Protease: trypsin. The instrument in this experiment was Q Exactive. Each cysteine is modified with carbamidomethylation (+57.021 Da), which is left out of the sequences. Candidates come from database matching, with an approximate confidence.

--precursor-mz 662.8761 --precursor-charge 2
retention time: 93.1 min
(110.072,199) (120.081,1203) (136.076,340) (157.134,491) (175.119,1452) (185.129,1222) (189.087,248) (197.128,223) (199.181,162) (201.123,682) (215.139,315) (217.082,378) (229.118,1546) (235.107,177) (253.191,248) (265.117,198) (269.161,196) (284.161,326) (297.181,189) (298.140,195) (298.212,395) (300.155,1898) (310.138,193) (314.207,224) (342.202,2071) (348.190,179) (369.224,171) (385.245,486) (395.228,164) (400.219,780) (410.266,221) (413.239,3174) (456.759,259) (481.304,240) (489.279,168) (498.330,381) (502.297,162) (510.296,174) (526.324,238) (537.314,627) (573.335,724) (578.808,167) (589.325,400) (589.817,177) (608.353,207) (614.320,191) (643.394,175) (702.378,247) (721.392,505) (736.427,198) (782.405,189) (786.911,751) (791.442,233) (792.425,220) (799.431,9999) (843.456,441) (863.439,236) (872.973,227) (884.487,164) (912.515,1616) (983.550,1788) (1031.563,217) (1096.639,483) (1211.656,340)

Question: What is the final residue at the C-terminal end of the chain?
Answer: Arginine, written R.

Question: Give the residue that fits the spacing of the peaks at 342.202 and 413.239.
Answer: Spacing 71.037 -> alanine (A), residue mass 71.037.

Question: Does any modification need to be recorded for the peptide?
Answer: No.

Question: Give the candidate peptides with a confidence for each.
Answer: IDIALPEALVDR - almost certain

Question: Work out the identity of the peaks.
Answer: IA-CO internal at 157.134; y(1) at 175.119; IA internal at 185.129; a(2) at 201.123; b(2) at 229.118; PEA internal at 298.140; IAL internal at 298.212; DIA internal at 300.155; a(3) at 314.207; b(3) at 342.202; a(4) at 385.245; b(4)-H2O at 395.228; y(7)++ at 400.219; b(4) at 413.239; y(8)++ at 456.759; a(5) at 498.330; y(4) at 502.297; PEALV internal at 510.296; b(5) at 526.324; y(5) at 573.335; y(6) at 702.378; y(7)-NH3 at 782.405; y(7) at 799.431; y(8) at 912.515; y(9) at 983.550; y(10) at 1096.639; y(11) at 1211.656